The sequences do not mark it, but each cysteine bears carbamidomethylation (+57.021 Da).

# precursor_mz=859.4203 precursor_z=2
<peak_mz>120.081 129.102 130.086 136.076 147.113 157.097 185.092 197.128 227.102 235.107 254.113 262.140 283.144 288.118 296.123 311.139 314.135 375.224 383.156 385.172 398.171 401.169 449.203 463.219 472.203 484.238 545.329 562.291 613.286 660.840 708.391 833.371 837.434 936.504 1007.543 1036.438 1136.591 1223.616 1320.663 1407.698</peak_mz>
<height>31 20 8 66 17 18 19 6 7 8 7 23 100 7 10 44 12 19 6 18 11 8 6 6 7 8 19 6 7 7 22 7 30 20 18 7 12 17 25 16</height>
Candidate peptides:
- YFSPSEAVEYGIIDK [99%]
Molecular formula: C80H116N16O26
Mass error: +0.8 ppm
Matched intensity: 92%
Cleavages seen: 12 of 14
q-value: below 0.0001
Order not shown by the fragments: Y1-F2, G11-I12
Ion assignments: 120.081 is imm(F), 129.102 is y1-H2O, 130.086 is y1-NH3, 136.076 is imm(Y), 147.113 is y1, 157.097 is internal SP-CO, 185.092 is internal SP, 235.107 is internal FS, 262.140 is y2, 283.144 is a2, 288.118 is internal SEA, 296.123 is internal PSE-H2O, 311.139 is b2, 314.135 is internal PSE, 375.224 is y3, 385.172 is internal PSEA, 398.171 is b3, 401.169 is internal SPSE, 449.203 is internal VEYG, 463.219 is internal AVEY, 484.238 is internal PSEAV, 545.329 is y5, 613.286 is internal PSEAVE, 660.840 is y12++, 708.391 is y6, 837.434 is y7, 936.504 is y8, 1007.543 is y9, 1136.591 is y10, 1223.616 is y11, 1320.663 is y12, 1407.698 is y13

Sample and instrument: This one is from Glycine max. Protein digestion was performed with trypsin. Recorded on Q Exactive HF.